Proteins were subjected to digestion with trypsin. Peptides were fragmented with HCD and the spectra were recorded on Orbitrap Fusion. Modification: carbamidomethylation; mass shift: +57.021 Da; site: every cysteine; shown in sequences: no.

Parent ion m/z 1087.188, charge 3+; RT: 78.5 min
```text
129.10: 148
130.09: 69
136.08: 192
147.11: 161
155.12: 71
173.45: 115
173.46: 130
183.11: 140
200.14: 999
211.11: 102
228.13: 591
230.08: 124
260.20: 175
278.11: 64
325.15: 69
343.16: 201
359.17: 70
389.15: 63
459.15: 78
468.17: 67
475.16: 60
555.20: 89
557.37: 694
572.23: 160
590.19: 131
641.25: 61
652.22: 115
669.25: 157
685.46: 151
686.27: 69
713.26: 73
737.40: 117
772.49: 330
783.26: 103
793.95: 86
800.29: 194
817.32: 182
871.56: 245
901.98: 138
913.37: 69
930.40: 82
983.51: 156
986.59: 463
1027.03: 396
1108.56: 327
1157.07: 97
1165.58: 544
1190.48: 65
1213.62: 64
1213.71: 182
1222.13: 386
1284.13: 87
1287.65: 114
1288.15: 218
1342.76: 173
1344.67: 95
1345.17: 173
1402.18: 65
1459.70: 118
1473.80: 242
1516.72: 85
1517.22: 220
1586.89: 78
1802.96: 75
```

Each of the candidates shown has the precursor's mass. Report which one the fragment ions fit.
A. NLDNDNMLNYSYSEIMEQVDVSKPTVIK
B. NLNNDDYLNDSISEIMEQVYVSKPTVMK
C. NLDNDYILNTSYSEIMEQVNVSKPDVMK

NLDNDNMLNYSYSEIMEQVDVSKPTVIK (A). Matched b and y ion counts: 30 for A, 7 for B and 7 for C.

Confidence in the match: 99%
Peaks accounted for: [(147.11, "y1"), (260.20, "y2"), (557.37, "y5"), (685.46, "y6"), (772.49, "y7"), (871.56, "y8"), (986.59, "y9"), (1213.71, "y11"), (1342.76, "y12"), (1473.80, "y13"), (737.40, "y13 2+"), (1586.89, "y14"), (793.95, "y14 2+"), (1802.96, "y16"), (901.98, "y16 2+"), (983.51, "y17 2+"), (1027.03, "y18 2+"), (1108.56, "y19 2+"), (1165.58, "y20 2+"), (1222.13, "y21 2+"), (1287.65, "y22 2+"), (1344.67, "y23 2+"), (1402.18, "y24 2+"), (1516.72, "y26 2+"), (228.13, "b2"), (343.16, "b3"), (572.23, "b5"), (686.27, "b6"), (817.32, "b7"), (930.40, "b8"), (129.10, "y1-H2O"), (130.09, "y1-NH3"), (1157.07, "y20-NH3 2+"), (1213.62, "y21-NH3 2+"), (211.11, "b2-NH3"), (325.15, "b3-H2O"), (555.20, "b5-NH3"), (669.25, "b6-NH3"), (800.29, "b7-NH3"), (913.37, "b8-NH3"), (1190.48, "b10-NH3"), (200.14, "a2"), (230.08, "int. DN"), (278.11, "int. NY"), (359.17, "int. NML"), (389.15, "int. MEQ"), (459.15, "int. DNDN"), (475.16, "int. NDNM"), (136.08, "imm. Y"), (1288.15, "y22 2+ isotope"), (1345.17, "y23 2+ isotope"), (1517.22, "y26 2+ isotope")]